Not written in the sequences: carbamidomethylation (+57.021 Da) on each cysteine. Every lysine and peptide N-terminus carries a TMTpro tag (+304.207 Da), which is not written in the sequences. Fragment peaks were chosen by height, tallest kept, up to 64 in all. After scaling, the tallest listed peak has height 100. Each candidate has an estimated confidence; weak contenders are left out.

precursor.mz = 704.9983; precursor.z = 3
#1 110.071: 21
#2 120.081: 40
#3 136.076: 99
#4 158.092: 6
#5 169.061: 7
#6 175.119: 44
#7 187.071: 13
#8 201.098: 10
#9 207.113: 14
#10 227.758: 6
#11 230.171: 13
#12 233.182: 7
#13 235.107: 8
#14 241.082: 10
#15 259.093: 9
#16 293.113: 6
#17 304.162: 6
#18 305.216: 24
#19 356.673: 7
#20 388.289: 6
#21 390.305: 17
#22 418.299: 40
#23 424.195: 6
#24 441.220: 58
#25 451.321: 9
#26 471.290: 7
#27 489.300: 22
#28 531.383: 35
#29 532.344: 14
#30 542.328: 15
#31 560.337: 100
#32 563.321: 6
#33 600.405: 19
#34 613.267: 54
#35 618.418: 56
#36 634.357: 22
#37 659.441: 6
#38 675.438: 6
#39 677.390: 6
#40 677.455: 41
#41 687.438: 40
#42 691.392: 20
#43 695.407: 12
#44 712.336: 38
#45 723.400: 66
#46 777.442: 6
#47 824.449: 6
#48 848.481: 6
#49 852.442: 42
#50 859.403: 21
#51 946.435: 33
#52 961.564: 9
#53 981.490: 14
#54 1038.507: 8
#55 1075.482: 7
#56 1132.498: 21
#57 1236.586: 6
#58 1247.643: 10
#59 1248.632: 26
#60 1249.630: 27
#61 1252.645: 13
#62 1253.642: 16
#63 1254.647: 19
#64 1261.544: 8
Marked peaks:
* 175.119 = y1 +R
* 304.162 = y2 +E
* 441.220 = y3 +H
* 613.267 = y5 +GD
* 712.336 = y6 +V
* 356.673 = y6^2+
* 859.403 = y7 +F
* 946.435 = y8 +S
* 1075.482 = y9 +E
* 1132.498 = y10 +G
* 1261.544 = y11 +E
* 489.300 = b2 +PS
* 560.337 = b3 +A
* 723.400 = b4 +Y
* 852.442 = b5 +E
* 981.490 = b6 +E
* 1038.507 = b7 +G
* 158.092 = y1-NH3
* 424.195 = y3-NH3
* 471.290 = b2-H2O
* 542.328 = b3-H2O
* 532.344 = a3
* 695.407 = a4
* 824.449 = a5
* 169.061 = internal EG-H2O
* 187.071 = internal EG
* 207.113 = internal AY-CO
* 235.107 = internal AY
* 241.082 = internal EE-H2O
* 259.093 = internal EE
* 293.113 = internal YE
* 110.071 = imm H
* 120.081 = imm F
* 136.076 = imm Y
* 305.216 = cleaved tag
Peptide: PSAYEEGESFVGDHER
Probability correct: 0.99
Mods: only the fixed ones | Formula: C85[13C]7H134N22[15N]2O33 | Calculated mass: 2111.9721 Da | Backbone bonds with an ion: 13 of 15 | Organism: Homo sapiens | Observed mass: 2111.973 Da | Residues the ladder does not order: P1-S2, G12-D13

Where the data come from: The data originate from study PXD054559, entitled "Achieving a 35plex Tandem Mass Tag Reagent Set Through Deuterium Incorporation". The sample originates from Homo sapiens. Cleaved with trypsin. Ion dissociation was performed by HCD.